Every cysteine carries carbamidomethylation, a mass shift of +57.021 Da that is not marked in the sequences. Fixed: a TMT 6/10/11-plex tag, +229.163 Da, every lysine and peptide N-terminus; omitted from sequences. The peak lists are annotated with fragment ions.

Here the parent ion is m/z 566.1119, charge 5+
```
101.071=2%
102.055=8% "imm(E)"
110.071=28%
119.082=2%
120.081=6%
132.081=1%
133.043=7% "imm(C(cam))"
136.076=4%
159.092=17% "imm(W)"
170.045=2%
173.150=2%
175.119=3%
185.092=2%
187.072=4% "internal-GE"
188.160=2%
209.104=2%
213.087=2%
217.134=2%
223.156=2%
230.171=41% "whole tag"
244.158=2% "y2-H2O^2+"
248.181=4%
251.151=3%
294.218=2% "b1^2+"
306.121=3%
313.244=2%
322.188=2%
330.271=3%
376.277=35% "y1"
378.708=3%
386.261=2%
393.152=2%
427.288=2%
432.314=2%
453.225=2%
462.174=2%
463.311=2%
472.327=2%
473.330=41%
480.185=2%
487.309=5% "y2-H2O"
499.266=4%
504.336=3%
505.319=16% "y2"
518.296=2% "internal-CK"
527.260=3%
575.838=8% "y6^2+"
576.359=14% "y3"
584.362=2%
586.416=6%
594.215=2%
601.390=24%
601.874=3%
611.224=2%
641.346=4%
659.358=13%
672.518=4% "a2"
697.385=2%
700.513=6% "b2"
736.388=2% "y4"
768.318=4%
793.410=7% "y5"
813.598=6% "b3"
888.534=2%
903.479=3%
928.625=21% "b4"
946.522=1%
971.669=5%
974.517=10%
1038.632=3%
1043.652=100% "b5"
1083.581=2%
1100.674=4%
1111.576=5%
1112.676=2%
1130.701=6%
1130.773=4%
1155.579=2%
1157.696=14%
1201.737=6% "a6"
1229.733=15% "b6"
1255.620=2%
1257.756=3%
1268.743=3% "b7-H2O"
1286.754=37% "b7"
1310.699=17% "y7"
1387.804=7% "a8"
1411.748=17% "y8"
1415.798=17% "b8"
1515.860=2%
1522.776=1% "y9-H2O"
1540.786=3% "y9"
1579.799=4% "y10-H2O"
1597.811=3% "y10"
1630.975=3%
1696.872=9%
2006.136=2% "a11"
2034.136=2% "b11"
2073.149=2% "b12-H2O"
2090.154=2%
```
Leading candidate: KILDDWGETCKGCAEK
Confidence in the match: 99%
Modified residues: only the fixed ones | Chemical formula: C112[13C]16H208N26[15N]4O36S2 | Calculated mass: 2825.5227 Da | Bond coverage: 15 of 15 | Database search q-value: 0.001 | From protein: Mesencephalic astrocyte-derived neurotrophic factor (MANF, P55145) | Species: Homo sapiens | Residues whose order the peaks leave open: none

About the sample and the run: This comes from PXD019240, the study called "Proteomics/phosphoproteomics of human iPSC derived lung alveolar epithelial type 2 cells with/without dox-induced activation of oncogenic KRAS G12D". The sample is from Homo sapiens. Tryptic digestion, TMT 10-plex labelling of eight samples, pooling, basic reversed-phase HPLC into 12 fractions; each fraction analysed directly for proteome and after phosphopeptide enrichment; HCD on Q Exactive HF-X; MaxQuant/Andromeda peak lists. Experimental condition: strain: iPSC line with NKX2-1 GFP and SFTPC tdTomato reporters; material: iPSC-derived alveolar epithelial type 2 cells; genotype: doxycycline-inducible KRAS G12D in AAVS1; extract: whole proteome; tmt mix: doxycycline vs vehicle. Protease used: trypsin. MS instrument: Q Exactive HF-X. Where isotope peaks gave a fragment's charge, it was converted to its singly charged m/z.